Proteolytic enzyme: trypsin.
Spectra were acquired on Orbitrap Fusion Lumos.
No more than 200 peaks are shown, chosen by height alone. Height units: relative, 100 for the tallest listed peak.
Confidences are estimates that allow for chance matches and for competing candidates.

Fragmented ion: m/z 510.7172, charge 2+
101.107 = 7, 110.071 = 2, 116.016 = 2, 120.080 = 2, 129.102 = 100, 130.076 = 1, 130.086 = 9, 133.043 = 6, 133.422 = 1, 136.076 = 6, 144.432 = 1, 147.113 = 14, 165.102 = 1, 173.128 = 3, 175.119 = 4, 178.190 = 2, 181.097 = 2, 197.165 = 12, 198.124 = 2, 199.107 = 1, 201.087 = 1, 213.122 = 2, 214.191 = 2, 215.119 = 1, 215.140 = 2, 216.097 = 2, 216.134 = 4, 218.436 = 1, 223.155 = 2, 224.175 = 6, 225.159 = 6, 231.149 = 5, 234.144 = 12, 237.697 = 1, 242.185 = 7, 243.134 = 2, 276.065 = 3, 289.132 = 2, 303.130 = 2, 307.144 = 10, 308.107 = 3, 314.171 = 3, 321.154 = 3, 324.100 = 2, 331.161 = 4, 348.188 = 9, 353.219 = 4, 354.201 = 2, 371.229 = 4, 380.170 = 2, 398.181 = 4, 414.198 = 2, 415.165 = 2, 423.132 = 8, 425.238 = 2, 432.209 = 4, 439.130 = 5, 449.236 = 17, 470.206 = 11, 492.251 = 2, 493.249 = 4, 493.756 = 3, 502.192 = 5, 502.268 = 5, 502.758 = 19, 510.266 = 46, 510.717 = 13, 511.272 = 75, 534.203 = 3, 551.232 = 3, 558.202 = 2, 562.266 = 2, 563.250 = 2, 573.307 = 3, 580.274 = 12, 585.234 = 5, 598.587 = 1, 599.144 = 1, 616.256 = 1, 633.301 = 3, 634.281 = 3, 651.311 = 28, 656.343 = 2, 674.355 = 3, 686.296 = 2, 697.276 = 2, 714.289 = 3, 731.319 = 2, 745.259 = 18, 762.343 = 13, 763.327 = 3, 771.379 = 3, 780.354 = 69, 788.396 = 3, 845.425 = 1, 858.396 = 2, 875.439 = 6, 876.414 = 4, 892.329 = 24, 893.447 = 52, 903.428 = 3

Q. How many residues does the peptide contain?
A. 7 residues.

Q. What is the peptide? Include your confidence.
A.
1. KFC(cam)DYC(cam)K	0.99

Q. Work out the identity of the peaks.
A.
  147.113 y1
  307.144 y2
  470.206 y3
  585.234 y4
  745.259 y5
  892.329 y6
  551.232 b4
  714.289 b5
  129.102 y1-H2O
  130.086 y1-NH3
  289.132 y2-H2O
  534.203 b4-NH3
  697.276 b5-NH3
  101.107 a1
  686.296 a5
  510.717 precursor²⁺
  120.080 immonium F
  133.043 immonium C(cam)
  136.076 immonium Y

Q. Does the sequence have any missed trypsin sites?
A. Yes; the enzyme missed 1, after K1.

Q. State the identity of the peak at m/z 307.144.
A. The peak at m/z 307.144 comes from y2, that is, the last 2 residues (CK), charge 1+.

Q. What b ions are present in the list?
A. b4 and b5.

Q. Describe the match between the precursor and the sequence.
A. The theoretical value, m/z 510.7175, yields a relative error of -0.6 ppm.